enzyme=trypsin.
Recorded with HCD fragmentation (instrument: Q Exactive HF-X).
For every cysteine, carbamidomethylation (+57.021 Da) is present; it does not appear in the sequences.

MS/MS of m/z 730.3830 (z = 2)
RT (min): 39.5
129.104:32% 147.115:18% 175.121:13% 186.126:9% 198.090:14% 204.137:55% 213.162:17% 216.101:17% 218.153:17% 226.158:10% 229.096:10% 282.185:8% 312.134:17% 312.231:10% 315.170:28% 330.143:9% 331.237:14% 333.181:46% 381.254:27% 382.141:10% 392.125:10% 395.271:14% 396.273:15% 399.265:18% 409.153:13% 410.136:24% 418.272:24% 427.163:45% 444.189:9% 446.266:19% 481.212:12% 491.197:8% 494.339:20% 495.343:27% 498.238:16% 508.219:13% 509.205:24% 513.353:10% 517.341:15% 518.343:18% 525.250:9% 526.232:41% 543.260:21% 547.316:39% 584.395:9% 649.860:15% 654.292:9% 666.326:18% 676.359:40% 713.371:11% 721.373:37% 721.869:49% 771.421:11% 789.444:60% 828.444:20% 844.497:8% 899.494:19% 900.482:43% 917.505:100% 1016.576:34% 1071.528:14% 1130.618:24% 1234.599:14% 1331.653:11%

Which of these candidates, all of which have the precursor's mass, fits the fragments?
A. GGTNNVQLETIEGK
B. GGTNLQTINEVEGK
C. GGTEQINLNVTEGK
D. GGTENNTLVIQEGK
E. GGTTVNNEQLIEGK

Candidate A, GGTNNVQLETIEGK. b and y ions with a match: 14 for A, 6 for B, 4 for C, 4 for D and 5 for E.

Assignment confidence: high
Annotation:
| m/z | ion |
|---|---|
| 129.104 | y1-H2O |
| 147.115 | y1 |
| 186.126 | y2-H2O |
| 198.090 | b3-H2O |
| 204.137 | y2 |
| 216.101 | b3 |
| 229.096 | internal NN |
| 312.134 | b4-H2O |
| 315.170 | y3-H2O |
| 330.143 | b4 |
| 333.181 | y3 |
| 427.163 | b5-NH3 |
| 444.189 | b5 |
| 446.266 | y4 |
| 525.250 | b6-H2O |
| 526.232 | b6-NH3 |
| 543.260 | b6 |
| 547.316 | y5 |
| 654.292 | b7-NH3 |
| 676.359 | y6 |
| 721.373 | prec-H2O^2 |
| 721.869 | prec-NH3^2 |
| 789.444 | y7 |
| 899.494 | y8-H2O |
| 900.482 | y8-NH3 |
| 917.505 | y8 |
| 1016.576 | y9 |
| 1130.618 | y10 |